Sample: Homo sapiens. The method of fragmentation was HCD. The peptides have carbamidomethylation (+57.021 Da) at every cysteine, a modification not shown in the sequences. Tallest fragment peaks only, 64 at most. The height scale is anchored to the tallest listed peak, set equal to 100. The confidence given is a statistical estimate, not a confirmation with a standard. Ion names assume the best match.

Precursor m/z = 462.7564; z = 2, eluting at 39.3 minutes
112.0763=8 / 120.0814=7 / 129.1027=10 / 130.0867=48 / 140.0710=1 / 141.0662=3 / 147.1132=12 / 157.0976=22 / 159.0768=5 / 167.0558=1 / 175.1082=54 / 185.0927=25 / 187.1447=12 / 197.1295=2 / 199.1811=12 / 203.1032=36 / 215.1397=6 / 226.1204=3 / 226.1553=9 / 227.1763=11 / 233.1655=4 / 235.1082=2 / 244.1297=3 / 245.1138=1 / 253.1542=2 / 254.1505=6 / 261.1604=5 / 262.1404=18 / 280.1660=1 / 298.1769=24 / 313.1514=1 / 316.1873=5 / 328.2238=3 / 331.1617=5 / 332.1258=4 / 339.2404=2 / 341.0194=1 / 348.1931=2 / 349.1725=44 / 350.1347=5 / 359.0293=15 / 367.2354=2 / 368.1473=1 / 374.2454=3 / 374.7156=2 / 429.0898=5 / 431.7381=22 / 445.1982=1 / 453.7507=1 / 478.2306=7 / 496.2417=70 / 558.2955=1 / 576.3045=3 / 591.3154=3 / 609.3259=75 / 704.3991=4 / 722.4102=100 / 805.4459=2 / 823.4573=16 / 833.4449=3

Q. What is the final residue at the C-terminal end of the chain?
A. Lysine, i.e. K.

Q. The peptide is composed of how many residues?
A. The peptide is 8 residues long.

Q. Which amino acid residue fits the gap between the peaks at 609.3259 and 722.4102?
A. The separation is 113.0843, consistent with leucine or isoleucine (L/I) at residue mass 113.0841.

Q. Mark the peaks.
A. {"immonium F": 120.0814, "y1-H2O": 129.1027, "y1-NH3": 130.0867, "y1": 147.1132, "a2": 175.1082, "b2-H2O": 185.0927, "internal-TL-CO": 187.1447, "internal-TL-H2O": 197.1295, "internal-LL-CO": 199.1811, "b2": 203.1032, "internal-TL": 215.1397, "internal-LL": 227.1763, "internal-LF-CO": 233.1655, "internal-FS": 235.1082, "y2-H2O": 244.1297, "y2-NH3": 245.1138, "internal-LF": 261.1604, "y2": 262.1404, "b3-H2O": 298.1769, "b3": 316.1873, "internal-TLL": 328.2238, "y3-H2O": 331.1617, "internal-FSD-H2O": 332.1258, "internal-LFS": 348.1931, "y3": 349.1725, "internal-FSD": 350.1347, "internal-LLF": 374.2454, "prec-H2O++": 453.7507, "y4-H2O": 478.2306, "y4": 496.2417, "y5-H2O": 591.3154, "y5": 609.3259, "y6-H2O": 704.3991, "y6": 722.4102, "y7-H2O": 805.4459, "y7": 823.4573}

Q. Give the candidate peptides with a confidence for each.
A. TTLLFSDK
Est. probability: 0.99
Lower-ranked matches: none found

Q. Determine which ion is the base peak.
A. m/z 722.4102 is identified as y6, representing the last 6 residues (LLFSDK), charge 1+.